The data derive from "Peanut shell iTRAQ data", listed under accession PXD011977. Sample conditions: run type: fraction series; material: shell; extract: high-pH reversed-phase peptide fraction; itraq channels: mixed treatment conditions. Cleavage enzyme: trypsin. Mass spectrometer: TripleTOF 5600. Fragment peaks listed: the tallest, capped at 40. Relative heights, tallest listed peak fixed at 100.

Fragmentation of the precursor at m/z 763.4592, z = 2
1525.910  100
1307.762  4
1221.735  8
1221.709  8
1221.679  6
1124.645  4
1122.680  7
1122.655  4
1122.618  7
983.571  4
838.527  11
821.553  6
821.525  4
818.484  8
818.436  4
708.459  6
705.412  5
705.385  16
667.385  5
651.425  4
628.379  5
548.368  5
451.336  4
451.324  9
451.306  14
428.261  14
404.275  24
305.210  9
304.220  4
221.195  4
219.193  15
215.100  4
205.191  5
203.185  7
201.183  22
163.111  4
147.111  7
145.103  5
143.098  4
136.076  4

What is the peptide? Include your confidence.
[+304.2054]-VWDIGSLK[+304.2054]
Reliability: 95%

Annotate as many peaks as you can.
- b1, 404.28
- y1, 451.32
- y3, 651.43
- b3, 705.39
- y4, 708.46
- b4, 818.48
- y5, 821.55
- y7, 1122.66

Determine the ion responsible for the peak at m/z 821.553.
The signal at m/z 821.553 is annotated y5: the last 5 residues (IGSLK), charge 1+.

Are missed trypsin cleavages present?
It has none.

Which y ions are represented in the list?
y1, y3, y4, y5 and y7.

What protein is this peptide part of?
Coatomer subunit alpha (Ahy_A08g040049, A0A445BY27), residues 161 to 168; it is shared, with other genes numbering 4.